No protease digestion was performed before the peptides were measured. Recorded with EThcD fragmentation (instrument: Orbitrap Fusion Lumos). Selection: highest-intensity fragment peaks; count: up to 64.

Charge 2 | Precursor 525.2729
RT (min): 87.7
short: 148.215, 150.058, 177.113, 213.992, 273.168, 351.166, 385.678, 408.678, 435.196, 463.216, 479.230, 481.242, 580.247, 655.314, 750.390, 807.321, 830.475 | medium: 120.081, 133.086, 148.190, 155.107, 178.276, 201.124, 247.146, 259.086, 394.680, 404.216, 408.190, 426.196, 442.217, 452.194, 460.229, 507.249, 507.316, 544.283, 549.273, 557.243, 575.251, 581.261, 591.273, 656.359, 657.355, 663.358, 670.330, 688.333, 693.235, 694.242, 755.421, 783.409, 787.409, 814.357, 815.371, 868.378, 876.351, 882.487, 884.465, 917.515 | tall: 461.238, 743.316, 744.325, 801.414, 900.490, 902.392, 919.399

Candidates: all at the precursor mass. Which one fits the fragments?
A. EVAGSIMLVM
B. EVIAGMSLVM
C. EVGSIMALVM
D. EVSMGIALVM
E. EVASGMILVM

Select E (EVASGMILVM). Number of matched b, y, c and z ions: 7 for A, 5 for B, 5 for C, 5 for D and 10 for E.

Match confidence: firm, 99%
Fragment annotation:
150.06	y(1)
663.36	y(6)
750.39	y(7)
575.25	b(6)
688.33	b(7)
801.41	b(8)
900.49	b(9)
404.22	c(4)
461.24	c(5)
917.52	c(9)
426.20	b(5)-H2O
557.24	b(6)-H2O
670.33	b(7)-H2O
783.41	b(8)-H2O
882.49	b(9)-H2O
460.23	c(5)-H
591.27	c(6)-H
201.12	a(2)